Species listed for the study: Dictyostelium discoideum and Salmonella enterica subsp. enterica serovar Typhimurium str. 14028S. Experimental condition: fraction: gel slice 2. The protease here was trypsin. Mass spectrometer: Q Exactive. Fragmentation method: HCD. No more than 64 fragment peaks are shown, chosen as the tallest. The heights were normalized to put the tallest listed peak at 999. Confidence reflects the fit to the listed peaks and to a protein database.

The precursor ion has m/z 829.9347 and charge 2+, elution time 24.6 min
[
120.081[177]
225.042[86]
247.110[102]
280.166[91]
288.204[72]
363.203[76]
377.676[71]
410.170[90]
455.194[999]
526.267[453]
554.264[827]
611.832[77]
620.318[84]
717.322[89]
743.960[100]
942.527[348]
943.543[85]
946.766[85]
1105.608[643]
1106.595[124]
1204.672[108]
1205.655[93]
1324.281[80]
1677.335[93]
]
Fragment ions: {"imm(F)": 120.08, "int VM[+15.9949]": 247.11, "a3": 280.17, "y2": 288.20, "b4": 455.19, "a5": 526.27, "b5": 554.26, "b6": 717.32, "y8": 942.53, "y9": 1105.61, "y10": 1204.67}
Likeliest peptide: [-17.0265]-QPVM[+15.9949]VYIPPFAELR (90%)
Modified residues: cyclisation to pyroglutamate on the N-terminus and oxidation on M4
Monoisotopic mass: 1657.8538 Da
Bonds covered: 4 of 13
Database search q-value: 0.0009
Observed mass: 1657.855 Da